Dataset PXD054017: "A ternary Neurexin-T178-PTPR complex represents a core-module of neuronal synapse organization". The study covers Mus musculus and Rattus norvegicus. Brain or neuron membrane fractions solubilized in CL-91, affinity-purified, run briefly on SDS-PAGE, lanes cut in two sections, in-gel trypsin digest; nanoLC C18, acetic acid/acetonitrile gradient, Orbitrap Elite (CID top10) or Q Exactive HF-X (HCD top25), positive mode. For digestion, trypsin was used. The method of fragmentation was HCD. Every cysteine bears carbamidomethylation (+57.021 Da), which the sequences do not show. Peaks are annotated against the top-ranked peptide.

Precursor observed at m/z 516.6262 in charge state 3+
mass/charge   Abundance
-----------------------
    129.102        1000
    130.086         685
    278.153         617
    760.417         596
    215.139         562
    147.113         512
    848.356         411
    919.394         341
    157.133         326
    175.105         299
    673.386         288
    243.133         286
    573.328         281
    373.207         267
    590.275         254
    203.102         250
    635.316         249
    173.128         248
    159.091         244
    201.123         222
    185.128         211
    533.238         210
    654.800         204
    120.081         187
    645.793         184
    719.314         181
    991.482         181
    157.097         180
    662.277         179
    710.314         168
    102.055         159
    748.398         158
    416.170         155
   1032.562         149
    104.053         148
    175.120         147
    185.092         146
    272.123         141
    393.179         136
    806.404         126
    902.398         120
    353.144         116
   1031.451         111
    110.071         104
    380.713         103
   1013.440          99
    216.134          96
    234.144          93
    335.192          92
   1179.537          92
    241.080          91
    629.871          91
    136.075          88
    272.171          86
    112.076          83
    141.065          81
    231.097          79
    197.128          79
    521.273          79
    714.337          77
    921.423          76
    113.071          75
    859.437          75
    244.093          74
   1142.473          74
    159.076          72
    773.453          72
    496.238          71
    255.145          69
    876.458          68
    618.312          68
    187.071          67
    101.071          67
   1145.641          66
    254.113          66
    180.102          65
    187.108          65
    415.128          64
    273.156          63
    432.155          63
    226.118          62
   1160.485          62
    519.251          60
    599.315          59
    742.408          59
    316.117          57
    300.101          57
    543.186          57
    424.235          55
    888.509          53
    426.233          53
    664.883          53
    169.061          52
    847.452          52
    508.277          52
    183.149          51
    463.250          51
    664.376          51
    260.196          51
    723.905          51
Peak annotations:
101.071	immonium Q
129.102	y1-H2O
130.086	y1-NH3
147.113	y1
159.091	y3-H2O(2+)
175.105	a2
185.092	b2-H2O
203.102	b2
216.134	y2-H2O
234.144	y2
255.145	internal GSK-H2O
272.123	b3-H2O
273.156	internal GSK
335.192	y3
380.713	y7(2+)
426.233	internal PSLQ
463.250	y4
508.277	y10-NH3(2+)
573.328	b6
629.871	y12(2+)
664.376	y13-H2O(2+)
664.883	y13-H2O(2+)+i
673.386	y13(2+)
723.905	y14(2+)
742.408	y7-H2O
760.417	y7
888.509	y8
1032.562	y10
1145.641	y11
Proposed peptide: TTSLLGSKPSLQTSK, confident, 99%
PTMs: none | Theoretical neutral mass: 1546.8566 Da | Explained intensity: 37% | Bonds covered: 12 of 14 | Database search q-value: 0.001 | Neutral mass: 1546.857 Da | Residues whose order the peaks leave open: P9-L11
Likely interfering peptide: IEEGMDQINKDMK, 3+, precursor 517.58. Ions: b2 243.133, y2 278.153, y3 393.179, y4 521.273, y5 635.316, y6 748.398, y7 876.458, y8 991.482, y10 1179.537